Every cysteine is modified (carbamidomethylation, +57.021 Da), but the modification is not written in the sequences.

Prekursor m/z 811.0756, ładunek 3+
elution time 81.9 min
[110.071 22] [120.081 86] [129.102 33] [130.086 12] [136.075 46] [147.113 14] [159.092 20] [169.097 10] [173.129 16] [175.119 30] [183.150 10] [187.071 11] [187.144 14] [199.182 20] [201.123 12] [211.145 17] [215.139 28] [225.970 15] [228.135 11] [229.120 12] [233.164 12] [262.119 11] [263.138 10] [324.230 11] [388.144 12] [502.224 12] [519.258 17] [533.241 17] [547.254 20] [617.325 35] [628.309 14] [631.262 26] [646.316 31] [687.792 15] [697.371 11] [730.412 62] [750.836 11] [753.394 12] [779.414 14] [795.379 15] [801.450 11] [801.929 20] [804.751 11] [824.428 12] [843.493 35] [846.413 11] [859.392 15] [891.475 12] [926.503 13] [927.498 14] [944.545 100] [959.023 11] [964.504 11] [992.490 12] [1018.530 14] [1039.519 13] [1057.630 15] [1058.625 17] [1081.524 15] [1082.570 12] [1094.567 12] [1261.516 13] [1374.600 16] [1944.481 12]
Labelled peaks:
  944.545 y8
  730.412 y6
  617.325 y5
  843.493 y7
  175.119 y1
  631.262 b11 2+
  1058.625 y9 iso1
  1374.600 b12
  1057.630 y9
  687.792 b12 2+
  1261.516 b11
  388.144 b4
  187.071 b2
Likeliest peptide: GENSQPM(ox)KEEDLITLIDDVLR
Confidence: probable
Modified residues: oxidation on M7
Chemical formula: C102H171N27O39S
Calculated monoisotopic mass: 2430.1948 Da
Precursor mass error: +4.2 ppm
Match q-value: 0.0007
Measured neutral mass: 2430.205 Da

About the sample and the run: The sample was taken from Scophthalmus maximus. Recorded for this sample: material: liver lipid droplets; time: 48 hours post-injection; treatment: PBS injection (control). Enzyme: trypsin. The instrument in this experiment was Q Exactive HF; ions were fragmented by HCD.